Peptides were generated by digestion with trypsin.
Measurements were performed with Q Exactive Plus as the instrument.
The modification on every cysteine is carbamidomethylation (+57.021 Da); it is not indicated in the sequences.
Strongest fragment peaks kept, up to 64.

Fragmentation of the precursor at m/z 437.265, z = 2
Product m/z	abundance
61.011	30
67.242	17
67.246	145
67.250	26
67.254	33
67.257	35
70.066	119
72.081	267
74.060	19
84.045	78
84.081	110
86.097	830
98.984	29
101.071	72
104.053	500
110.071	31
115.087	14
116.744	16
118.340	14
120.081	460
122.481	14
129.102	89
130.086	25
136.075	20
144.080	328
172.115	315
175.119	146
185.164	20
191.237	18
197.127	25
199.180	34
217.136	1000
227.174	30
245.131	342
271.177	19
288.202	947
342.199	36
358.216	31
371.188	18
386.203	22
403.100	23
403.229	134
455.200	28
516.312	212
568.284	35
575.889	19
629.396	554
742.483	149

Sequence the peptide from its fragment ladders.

Precursor (2+) at m/z 437.265: neutral mass 872.515 Da.

The y series is read from the C-terminus and starts from water plus a proton (19.018):
y1 175.119: +156.101 = R
y2 288.202: +113.083 = L/I
y3 403.229: +115.027 = D
y4 516.312: +113.083 = L/I
y5 629.396: +113.084 = L/I
y6 742.483: +113.087 = L/I
Intact peptide (MH+) less the final y ion: 131.04 = M

For the b series, read from the N-terminus and start from a proton (1.007):
b2 245.131: +244.124 = maybe F + P, or L/I + M; order not shown
b3 358.216: +113.085 = L/I

MLLLDLR matches; calculated mass 872.515 Da. Caveat: nothing in these steps tells L from I.

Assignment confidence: very high, 99%
Assigned peaks: 86.10 is immonium L/I; 104.05 is immonium M; 175.12 is y1; 199.18 is int(LL-CO); 217.14 is a2; 227.17 is int(LL); 245.13 is b2; 271.18 is y2-NH3; 288.20 is y2; 342.20 is int(LLD); 358.22 is b3; 386.20 is y3-NH3; 403.23 is y3; 516.31 is y4; 629.40 is y5; 742.48 is y6